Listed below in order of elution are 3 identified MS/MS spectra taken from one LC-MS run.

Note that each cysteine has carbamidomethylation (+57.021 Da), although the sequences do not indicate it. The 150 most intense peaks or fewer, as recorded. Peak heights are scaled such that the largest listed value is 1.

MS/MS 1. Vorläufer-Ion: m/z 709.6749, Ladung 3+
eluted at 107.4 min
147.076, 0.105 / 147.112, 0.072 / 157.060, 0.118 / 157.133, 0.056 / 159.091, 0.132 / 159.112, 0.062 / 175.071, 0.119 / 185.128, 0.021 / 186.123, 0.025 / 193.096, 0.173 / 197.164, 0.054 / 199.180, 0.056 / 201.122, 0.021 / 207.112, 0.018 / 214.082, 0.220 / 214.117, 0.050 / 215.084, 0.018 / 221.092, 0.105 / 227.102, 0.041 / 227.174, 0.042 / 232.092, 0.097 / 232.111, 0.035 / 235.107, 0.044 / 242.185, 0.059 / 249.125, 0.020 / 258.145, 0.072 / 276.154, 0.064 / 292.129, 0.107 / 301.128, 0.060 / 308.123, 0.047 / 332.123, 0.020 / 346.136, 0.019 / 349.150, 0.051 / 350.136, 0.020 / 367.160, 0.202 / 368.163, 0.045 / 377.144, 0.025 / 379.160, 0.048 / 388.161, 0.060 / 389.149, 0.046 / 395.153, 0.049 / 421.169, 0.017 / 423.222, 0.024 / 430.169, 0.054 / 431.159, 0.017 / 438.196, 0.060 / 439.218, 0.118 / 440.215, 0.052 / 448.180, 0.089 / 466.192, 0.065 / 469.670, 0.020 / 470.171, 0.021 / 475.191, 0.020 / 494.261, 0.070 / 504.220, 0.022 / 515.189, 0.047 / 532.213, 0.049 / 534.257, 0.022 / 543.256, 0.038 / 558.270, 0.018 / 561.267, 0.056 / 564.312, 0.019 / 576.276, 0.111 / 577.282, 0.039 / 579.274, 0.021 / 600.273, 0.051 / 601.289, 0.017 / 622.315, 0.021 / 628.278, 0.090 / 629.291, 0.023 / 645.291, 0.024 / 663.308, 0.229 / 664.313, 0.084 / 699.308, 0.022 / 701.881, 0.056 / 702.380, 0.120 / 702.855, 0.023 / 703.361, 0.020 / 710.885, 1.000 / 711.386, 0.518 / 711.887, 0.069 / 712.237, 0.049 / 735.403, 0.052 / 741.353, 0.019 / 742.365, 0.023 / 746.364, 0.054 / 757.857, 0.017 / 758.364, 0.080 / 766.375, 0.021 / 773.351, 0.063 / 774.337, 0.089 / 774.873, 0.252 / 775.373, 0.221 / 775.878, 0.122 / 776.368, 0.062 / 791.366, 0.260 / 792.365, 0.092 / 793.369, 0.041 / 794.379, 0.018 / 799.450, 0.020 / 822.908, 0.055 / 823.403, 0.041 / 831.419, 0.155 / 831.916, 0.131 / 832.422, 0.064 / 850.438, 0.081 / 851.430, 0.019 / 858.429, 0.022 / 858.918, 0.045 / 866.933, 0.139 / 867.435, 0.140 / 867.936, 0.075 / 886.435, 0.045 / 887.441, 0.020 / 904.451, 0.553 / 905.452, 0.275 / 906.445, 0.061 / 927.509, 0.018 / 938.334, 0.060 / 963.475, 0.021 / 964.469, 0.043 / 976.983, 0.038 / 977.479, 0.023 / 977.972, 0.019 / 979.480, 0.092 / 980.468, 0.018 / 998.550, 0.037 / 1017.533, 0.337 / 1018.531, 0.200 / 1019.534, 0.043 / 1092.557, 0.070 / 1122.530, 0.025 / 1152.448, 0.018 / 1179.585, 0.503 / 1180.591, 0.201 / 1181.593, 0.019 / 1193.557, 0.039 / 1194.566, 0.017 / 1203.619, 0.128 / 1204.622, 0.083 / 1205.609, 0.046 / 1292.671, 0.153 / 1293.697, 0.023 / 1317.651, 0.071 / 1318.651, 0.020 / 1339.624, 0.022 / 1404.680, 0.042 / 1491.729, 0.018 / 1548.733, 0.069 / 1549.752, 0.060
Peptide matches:
1) SSGYALGSSNWIIQSHYEK	very high, 99%
Precursor mass error: -1.9 ppm; Matched intensity: 59%; Neutral mass: 2126.003 Da; Order not fixed by the main ion series: none
Fragment matches: 147.11 = y1 +K | 276.15 = y2 +E | 439.22 = y3 +Y | 576.28 = y4 +H | 663.31 = y5 +S | 791.37 = y6 +Q | 904.45 = y7 +I | 1017.53 = y8 +I | 1203.62 = y9 +W | 1317.65 = y10 +N | 1404.68 = y11 +S | 702.86 = y11^2 | 1491.73 = y12 +S | 746.36 = y12^2 | 1548.73 = y13 +G | 774.87 = y13^2 | 831.42 = y14^2 +L | 866.93 = y15^2 +A | 976.98 = y17^2 +GY | 175.07 = b2 +SS | 232.09 = b3 +G | 395.15 = b4 +Y | 466.19 = b5 +A | 579.27 = b6 +L | 258.15 = y2-H2O | 558.27 = y4-H2O | 645.29 = y5-H2O | 773.35 = y6-H2O | 774.34 = y6-NH3 | 886.44 = y7-H2O | 822.91 = y14-NH3^2 | 858.43 = y15-NH3^2 | 157.06 = b2-H2O | 214.08 = b3-H2O | 377.14 = b4-H2O | 448.18 = b5-H2O | 561.27 = b6-H2O | 147.08 = a2 | 367.16 = a4 | 438.20 = a5 | 157.13 = int. AL-CO | 185.13 = int. AL | 193.10 = int. GY-CO | 199.18 = int. II-CO | 207.11 = int. YA-CO | 221.09 = int. GY | 227.17 = int. II | 235.11 = int. YA | 292.13 = int. GYA | 301.13 = int. NW | 308.12 = int. SGY | 346.14 = int. GSSN | 379.16 = int. SGYA | 388.16 = int. SNW | 430.17 = int. HYE | 475.19 = int. SSNW | 159.09 = immonium W | 215.08 = b3-H2O isotope | 368.16 = a4 isotope | 577.28 = y4 isotope | 664.31 = y5 isotope | 703.36 = y11^2 isotope | 775.37 = y13^2 isotope | 775.88 = y13^2 2nd isotope | 792.37 = y6 isotope | 793.37 = y6 2nd isotope | 794.38 = y6 3rd isotope | 823.40 = y14-NH3^2 isotope | 831.92 = y14^2 isotope | 832.42 = y14^2 2nd isotope | 867.44 = y15^2 isotope | 867.94 = y15^2 2nd isotope | 887.44 = y7-H2O isotope | 905.45 = y7 isotope | 977.48 = y17^2 isotope | 1018.53 = y8 isotope | 1019.53 = y8 2nd isotope | 1204.62 = y9 isotope | 1318.65 = y10 isotope

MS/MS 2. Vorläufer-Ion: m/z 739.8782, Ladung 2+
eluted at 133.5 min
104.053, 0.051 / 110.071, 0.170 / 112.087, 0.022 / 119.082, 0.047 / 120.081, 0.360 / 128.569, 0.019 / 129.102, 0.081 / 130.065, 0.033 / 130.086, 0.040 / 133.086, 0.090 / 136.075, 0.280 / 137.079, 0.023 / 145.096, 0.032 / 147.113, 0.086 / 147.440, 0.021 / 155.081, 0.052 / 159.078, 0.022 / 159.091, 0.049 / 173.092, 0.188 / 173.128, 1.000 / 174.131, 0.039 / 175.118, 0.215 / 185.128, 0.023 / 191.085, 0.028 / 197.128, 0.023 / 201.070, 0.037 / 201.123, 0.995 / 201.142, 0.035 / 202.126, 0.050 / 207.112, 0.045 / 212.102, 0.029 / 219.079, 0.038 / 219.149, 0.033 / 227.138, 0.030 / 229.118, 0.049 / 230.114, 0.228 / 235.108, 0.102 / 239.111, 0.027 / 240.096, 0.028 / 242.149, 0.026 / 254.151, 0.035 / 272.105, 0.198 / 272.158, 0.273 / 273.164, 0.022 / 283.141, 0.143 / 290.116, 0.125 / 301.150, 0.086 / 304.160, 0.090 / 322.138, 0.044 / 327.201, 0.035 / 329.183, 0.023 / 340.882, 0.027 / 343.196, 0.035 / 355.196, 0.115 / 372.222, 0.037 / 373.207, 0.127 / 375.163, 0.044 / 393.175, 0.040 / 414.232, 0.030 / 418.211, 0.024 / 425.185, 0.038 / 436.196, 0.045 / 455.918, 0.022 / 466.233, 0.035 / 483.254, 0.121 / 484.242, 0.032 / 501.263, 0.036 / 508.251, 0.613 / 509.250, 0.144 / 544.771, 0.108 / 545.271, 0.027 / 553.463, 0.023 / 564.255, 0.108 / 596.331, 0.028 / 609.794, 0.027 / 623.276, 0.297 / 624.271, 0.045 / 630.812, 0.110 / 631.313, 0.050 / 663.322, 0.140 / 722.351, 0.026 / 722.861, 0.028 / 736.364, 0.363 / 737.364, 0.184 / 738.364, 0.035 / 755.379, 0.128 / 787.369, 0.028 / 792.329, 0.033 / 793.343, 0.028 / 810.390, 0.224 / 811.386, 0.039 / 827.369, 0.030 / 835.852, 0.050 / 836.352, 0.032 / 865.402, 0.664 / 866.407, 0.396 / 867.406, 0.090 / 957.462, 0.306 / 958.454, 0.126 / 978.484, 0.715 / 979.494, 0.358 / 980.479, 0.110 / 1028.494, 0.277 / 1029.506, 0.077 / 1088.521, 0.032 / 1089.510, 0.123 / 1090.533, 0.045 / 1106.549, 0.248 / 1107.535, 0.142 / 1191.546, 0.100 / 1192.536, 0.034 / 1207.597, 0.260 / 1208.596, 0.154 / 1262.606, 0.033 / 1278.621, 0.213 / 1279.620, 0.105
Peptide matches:
1) SLATQLELDGFER	very high, 99%
Precursor mass error: +0.4 ppm; Matched intensity: 69%; Neutral mass: 1477.742 Da; Order not fixed by the main ion series: S1-L2, G10-F11
Fragment matches: 175.12 = y1 +R | 304.16 = y2 +E | 508.25 = y4 +GF | 623.28 = y5 +D | 736.36 = y6 +L | 865.40 = y7 +E | 978.48 = y8 +L | 1106.55 = y9 +Q | 1207.60 = y10 +T | 1278.62 = y11 +A | 201.12 = b2 +SL | 272.16 = b3 +A | 373.21 = b4 +T | 501.26 = b5 +Q | 1088.52 = y9-H2O | 1089.51 = y9-NH3 | 544.77 = y9-H2O^2 | 630.81 = y11-H2O^2 | 254.15 = b3-H2O | 355.20 = b4-H2O | 483.25 = b5-H2O | 484.24 = b5-NH3 | 596.33 = b6-H2O | 173.13 = a2 | 145.10 = int. AT-CO | 155.08 = int. AT-H2O | 173.09 = int. AT | 185.13 = int. LA | 212.10 = int. TQ-H2O | 229.12 = int. LD | 230.11 = int. TQ | 242.15 = int. QL | 283.14 = int. ATQ-H2O | 301.15 = int. ATQ | 343.20 = int. TQL | 414.23 = int. LATQ | 112.09 = immonium R-NH3 | 120.08 = immonium F | 174.13 = a2 isotope | 202.13 = b2 isotope | 273.16 = b3 isotope | 509.25 = y4 isotope | 545.27 = y9-H2O^2 isotope | 631.31 = y11-H2O^2 isotope | 737.36 = y6 isotope | 738.36 = y6 2nd isotope | 866.41 = y7 isotope | 867.41 = y7 2nd isotope | 979.49 = y8 isotope | 1208.60 = y10 isotope | 1279.62 = y11 isotope

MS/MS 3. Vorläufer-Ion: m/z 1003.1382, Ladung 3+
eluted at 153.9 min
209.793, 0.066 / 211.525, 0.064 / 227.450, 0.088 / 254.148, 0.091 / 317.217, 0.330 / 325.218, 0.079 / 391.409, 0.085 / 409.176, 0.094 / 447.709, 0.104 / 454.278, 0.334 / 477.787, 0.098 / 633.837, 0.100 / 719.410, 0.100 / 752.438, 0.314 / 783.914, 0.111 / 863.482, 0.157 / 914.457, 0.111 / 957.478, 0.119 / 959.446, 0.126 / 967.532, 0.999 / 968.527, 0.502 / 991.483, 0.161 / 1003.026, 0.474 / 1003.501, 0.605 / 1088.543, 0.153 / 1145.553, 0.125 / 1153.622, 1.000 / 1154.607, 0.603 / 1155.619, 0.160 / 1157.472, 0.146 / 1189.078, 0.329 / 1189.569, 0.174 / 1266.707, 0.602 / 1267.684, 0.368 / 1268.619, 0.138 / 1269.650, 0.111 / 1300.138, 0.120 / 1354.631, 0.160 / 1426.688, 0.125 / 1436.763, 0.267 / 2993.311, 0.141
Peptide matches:
1) GVGSGNCSNSSSSNFEGLLWSQGQLHGLK	high, 90%
Precursor mass error: +1.3 ppm; Matched intensity: 44%; Neutral mass: 3006.393 Da; Order not fixed by the main ion series: G1-N6, C7-L18, S21-Q22, G23-L25, G27-K29
Fragment matches: 317.22 = y3 +GLK | 454.28 = y4 +H | 752.44 = y7 +GQL | 967.53 = y9 +SQ | 1153.62 = y10 +W | 1266.71 = y11 +L | 1268.62 = y23^2 | 863.48 = y8-NH3 | 968.53 = y9 isotope

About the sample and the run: Sample from Homo sapiens. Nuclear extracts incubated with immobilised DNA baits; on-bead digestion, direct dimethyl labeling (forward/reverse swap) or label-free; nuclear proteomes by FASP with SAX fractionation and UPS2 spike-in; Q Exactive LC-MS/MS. Sample details: strain: K562; treatment: none (nuclear proteome); extract: nuclear extract, FASP digest; method: label-free, SAX fractionation; fraction: SAX pH 5. MS2 fragmentation method: HCD.